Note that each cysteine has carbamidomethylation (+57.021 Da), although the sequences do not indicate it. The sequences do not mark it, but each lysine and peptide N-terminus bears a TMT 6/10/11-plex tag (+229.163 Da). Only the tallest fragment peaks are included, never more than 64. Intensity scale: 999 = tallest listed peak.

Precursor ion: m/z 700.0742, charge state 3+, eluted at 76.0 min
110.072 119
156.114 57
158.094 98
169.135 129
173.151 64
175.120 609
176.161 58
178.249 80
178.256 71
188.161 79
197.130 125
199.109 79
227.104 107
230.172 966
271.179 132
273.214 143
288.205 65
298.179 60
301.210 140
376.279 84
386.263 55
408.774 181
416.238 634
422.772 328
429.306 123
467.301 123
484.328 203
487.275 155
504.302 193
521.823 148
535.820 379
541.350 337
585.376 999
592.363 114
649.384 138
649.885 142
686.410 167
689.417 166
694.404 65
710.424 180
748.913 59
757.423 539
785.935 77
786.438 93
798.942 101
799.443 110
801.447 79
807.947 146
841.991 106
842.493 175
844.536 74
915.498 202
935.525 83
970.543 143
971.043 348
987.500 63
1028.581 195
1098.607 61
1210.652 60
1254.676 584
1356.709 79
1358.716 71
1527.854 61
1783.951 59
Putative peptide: ADAKPEINTDTPVIR (99%)
Modified residues: only the fixed ones; Chemical formula: C86[13C]8H158N22[15N]2O29; Monoisotopic mass: 2097.1836 Da; Cleavages seen: 11 of 14; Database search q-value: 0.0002; From protein: Cytochrome c family protein (Dhaf_0258, B8G0Q7); Position in protein: 29-43; Protein's organism: Desulfitobacterium hafniense; Residues whose order the peaks leave open: P5-E6, T9-D10, P12-V13
Explained peaks: 158.094 is y1-NH3, 169.135 is int(PV-CO), 175.120 is y1, 197.130 is int(PV), 199.109 is int(TP), 227.104 is int(PE), 230.172 is whole tag, 271.179 is y2-NH3, 273.214 is a1, 288.205 is y2, 298.179 is int(TPV), 301.210 is b1, 416.238 is b2, 422.772 is b4++, 429.306 is int(AK), 467.301 is y4-NH3, 484.328 is y4, 487.275 is b3, 535.820 is b6++, 585.376 is y5, 592.363 is b7++, 649.384 is b8++, 649.885 is b8++ iso1, 694.404 is precursor-NH3+++, 748.913 is b10-NH3++, 757.423 is b10++, 798.942 is b11-H2O++, 799.443 is b11-H2O++ iso1, 801.447 is y7, 807.947 is b11++, 841.991 is y13++, 842.493 is y13++ iso1, 844.536 is b4, 915.498 is y8, 1028.581 is y9, 1254.676 is y11

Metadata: The sample is from Desulfitobacterium hafniense DCB-2. Proteins were cut into peptides with trypsin. The instrument in this experiment was Orbitrap Fusion Lumos; ions were fragmented by HCD.